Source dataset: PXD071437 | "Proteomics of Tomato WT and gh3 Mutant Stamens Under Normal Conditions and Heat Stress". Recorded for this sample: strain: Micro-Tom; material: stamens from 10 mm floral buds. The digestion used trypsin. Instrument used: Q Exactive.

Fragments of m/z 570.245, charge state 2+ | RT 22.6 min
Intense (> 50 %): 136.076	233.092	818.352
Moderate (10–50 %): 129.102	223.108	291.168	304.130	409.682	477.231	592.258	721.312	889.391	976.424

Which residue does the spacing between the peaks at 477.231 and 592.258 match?
The residue matching the gap of 115.027 is asparagine (N) with deamidation, residue mass 115.027.

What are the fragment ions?
129.102 y1-H2O
136.076 Imm-Y
223.108 a2
233.092 b2-H2O
291.168 y3
304.130 b3-H2O
409.682 y8++
477.231 y5
592.258 y6
818.352 y8
889.391 y9
976.424 y10

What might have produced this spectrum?
YSAPEN(+0.98)GESGK (0.99)

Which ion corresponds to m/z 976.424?
m/z 976.424 is assigned as y10, that is, the last 10 residues (SAPENGESGK), charge 1+.

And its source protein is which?
Hyaluronan/mRNA-binding protein domain-containing protein (LOC101260416, A0A494G9G6), residues 51 to 61 (other genes whose proteins hold it: 1).

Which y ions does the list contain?
y3, y5, y6, y8, y9 and y10.